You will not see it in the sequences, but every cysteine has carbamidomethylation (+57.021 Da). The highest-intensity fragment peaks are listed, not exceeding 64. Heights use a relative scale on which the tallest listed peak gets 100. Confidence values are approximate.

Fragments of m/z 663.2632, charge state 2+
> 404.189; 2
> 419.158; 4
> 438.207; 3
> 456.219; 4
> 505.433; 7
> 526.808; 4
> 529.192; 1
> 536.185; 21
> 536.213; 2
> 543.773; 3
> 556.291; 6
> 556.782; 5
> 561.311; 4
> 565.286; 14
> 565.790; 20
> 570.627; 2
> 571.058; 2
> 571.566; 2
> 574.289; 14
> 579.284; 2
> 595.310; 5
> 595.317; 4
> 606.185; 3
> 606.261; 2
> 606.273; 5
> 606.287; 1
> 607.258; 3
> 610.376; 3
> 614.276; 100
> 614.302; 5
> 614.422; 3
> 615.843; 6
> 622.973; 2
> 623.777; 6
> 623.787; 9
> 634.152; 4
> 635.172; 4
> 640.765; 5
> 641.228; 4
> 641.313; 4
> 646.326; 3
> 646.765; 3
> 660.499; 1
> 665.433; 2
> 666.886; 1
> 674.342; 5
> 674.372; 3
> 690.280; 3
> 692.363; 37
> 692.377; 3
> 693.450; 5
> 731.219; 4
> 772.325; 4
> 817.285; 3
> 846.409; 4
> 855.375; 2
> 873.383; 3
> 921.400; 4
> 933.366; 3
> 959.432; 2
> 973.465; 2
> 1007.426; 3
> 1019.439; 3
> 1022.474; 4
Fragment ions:
precursor-98^2+ 614.276
y_5 692.363
b_4-98 536.185
y_4 595.310
b_4 634.152
b_5 731.219
y_6 873.383
y_6-18 855.375
Best candidate: RS[Phospho]ET[Phospho]PPHWR
Confidence: strong
Elemental formula: C51H78N18O20P2
Bonds covered: 3 of 8
Organism: Homo sapiens
Observed mass: 1324.512 Da

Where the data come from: The analysed material came from Homo sapiens. Recorded for this sample: strain: HEK293T; material: cell lysate; extract: TiO2 phosphopeptide enrichment; genotype: GFP only (control). The proteins had been digested by trypsin.